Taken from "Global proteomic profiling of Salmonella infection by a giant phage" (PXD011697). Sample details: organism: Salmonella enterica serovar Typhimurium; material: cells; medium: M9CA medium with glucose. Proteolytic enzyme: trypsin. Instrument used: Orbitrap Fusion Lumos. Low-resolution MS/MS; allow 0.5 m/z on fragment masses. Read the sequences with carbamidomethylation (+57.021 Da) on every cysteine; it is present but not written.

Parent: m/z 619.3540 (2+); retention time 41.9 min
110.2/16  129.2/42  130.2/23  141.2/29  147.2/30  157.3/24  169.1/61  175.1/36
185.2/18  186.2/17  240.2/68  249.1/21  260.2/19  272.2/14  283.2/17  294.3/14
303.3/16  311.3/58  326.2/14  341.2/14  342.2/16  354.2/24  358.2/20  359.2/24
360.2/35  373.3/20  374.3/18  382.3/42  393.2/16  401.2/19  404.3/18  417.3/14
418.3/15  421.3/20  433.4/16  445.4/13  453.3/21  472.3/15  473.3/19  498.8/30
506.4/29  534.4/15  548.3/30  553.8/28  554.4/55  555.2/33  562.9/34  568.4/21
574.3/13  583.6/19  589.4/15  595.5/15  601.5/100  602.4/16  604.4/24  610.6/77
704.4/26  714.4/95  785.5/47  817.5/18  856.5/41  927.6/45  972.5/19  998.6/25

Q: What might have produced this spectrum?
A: AAPAAAAPAAATGVK
Match confidence: 90%
Alternatives: none in contention

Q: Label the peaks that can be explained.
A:
* 147.2 = y1
* 240.2 = b3
* 283.2 = a4
* 303.3 = y3
* 311.3 = b4
* 354.2 = a5
* 382.3 = b5
* 393.2 = y9++
* 404.3 = y4
* 453.3 = b6
* 548.3 = y13++
* 610.6 = p-H2O++
* 714.4 = y8
* 785.5 = y9
* 856.5 = y10
* 927.6 = y11
* 998.6 = y12

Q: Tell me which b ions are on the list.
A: b3, b4, b5 and b6.

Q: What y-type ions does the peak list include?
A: y1, y3, y4, y8, y9, y10, y11, y12 and y13.

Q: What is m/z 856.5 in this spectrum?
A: The annotation at m/z 856.5 is y10, which stands for the last 10 residues (AAPAAATGVK), charge 1+.